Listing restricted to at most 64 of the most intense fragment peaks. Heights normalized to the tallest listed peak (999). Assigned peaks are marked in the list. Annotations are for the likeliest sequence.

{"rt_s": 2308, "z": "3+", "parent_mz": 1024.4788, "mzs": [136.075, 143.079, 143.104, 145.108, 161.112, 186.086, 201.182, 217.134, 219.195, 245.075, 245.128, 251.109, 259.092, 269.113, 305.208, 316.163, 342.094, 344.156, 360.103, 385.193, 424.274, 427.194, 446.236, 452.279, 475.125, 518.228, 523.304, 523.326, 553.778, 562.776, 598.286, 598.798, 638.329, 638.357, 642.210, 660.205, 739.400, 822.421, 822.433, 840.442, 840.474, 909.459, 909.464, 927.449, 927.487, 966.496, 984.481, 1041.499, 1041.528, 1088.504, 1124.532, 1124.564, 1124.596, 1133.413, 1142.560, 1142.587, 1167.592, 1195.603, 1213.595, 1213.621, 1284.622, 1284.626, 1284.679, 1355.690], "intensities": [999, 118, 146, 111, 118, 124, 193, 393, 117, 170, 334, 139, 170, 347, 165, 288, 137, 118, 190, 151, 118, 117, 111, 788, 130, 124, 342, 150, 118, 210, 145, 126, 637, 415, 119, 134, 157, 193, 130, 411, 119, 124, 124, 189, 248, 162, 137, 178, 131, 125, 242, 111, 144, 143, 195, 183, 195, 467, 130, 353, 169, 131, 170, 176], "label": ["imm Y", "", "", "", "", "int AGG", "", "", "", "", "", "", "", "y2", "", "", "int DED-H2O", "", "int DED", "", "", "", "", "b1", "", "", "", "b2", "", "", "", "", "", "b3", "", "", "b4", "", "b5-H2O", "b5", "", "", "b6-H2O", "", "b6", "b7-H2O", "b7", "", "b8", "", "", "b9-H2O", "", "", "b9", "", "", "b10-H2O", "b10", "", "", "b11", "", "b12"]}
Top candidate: (+304.21)-FADTTSGGTAAASDPFASAGGADEDDLYS 0.90
Modified residues: an iTRAQ 8-plex tag on the N-terminus
Error: +22.0 ppm
Matched intensity: 43%
Bond coverage: 13 of 28

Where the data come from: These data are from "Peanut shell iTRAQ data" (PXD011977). This sample is of Arachis hypogaea origin. Experimental condition: run type: fraction series; material: shell; extract: high-pH reversed-phase peptide fraction; itraq channels: mixed treatment conditions. Peptides were produced with trypsin as the protease. For these measurements the instrument was TripleTOF 5600.